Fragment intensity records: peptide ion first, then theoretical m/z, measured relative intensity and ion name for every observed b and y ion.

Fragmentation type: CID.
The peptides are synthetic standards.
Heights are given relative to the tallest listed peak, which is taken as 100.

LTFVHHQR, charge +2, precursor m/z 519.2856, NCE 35
[175.119,8.0] [y1]
[215.139,5.0] [b2]
[289.151,18.0] [y4(2+)]
[299.671,2.0] [b5(2+)]
[303.178,26.0] [y2]
[338.686,11.0] [y5(2+)]
[362.207,14.0] [b3]
[412.220,100.0] [y6(2+)]
[432.230,4.0] [b7(2+)]
[440.236,67.0] [y3]
[461.276,17.0] [b4]
[462.744,60.0] [y7(2+)]
[577.295,99.0] [y4]
[598.335,31.0] [b5]
[676.364,39.0] [y5]
[735.394,19.0] [b6]
[823.432,32.0] [y6]
[863.452,12.0] [b7]
[924.480,3.0] [y7]

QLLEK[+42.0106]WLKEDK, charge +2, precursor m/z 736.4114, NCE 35
[242.150,14.0] [b2]
[262.140,72.0] [y2]
[316.684,2.0] [y5(2+)]
[327.695,2.0] [b5(2+)]
[355.234,27.0] [b3]
[391.182,52.0] [y3]
[409.724,2.0] [y6(2+)]
[420.734,1.0] [b6(2+)]
[477.276,2.0] [b7(2+)]
[484.277,20.0] [b4]
[494.777,30.0] [y7(2+)]
[519.277,84.0] [y4]
[541.324,5.0] [b8(2+)]
[559.298,21.0] [y8(2+)]
[615.840,100.0] [y9(2+)]
[632.361,61.0] [y5]
[654.382,96.0] [b5]
[663.359,24.0] [b10(2+)]
[672.382,39.0] [y10(2+)]
[818.441,96.0] [y6]
[840.461,22.0] [b6]
[953.545,42.0] [b7]
[988.546,94.0] [y7]
[1081.641,17.0] [b8]
[1117.589,69.0] [y8]
[1210.683,58.0] [b9]
[1230.673,75.0] [y9]
[1325.710,49.0] [b10]
[1343.757,11.0] [y10]

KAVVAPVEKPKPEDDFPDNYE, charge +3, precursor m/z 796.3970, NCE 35
[299.208,3.0] [b3]
[311.124,7.0] [y2]
[398.276,6.0] [b4]
[425.167,3.0] [y3]
[461.790,3.0] [b9(2+)]
[469.313,14.0] [b5]
[510.316,2.0] [b10(2+)]
[540.194,2.0] [y4]
[566.366,2.0] [b6]
[574.364,4.0] [b11(2+)]
[637.246,53.0] [y5]
[665.434,8.0] [b7]
[687.411,17.0] [b13(2+)]
[733.310,8.0] [y12(2+)]
[744.925,15.0] [b14(2+)]
[784.315,23.0] [y6]
[802.438,3.0] [b15(2+)]
[861.878,4.0] [y14(2+)]
[875.972,100.0] [b16(2+)]
[899.342,7.0] [y7]
[911.413,2.0] [y15(2+)]
[922.572,8.0] [b9]
[924.499,8.0] [b17(2+)]
[959.939,8.0] [y16(2+)]
[982.012,32.0] [b18(2+)]
[995.457,10.0] [y17(2+)]
[1014.369,3.0] [y8]
[1019.625,2.0] [b10]
[1039.034,58.0] [b19(2+)]
[1044.992,15.0] [y18(2+)]
[1094.526,18.0] [y19(2+)]
[1120.565,19.0] [b20(2+)]
[1130.044,30.0] [y20(2+)]
[1147.720,1.0] [b11]
[1240.464,3.0] [y10]
[1465.612,2.0] [y12]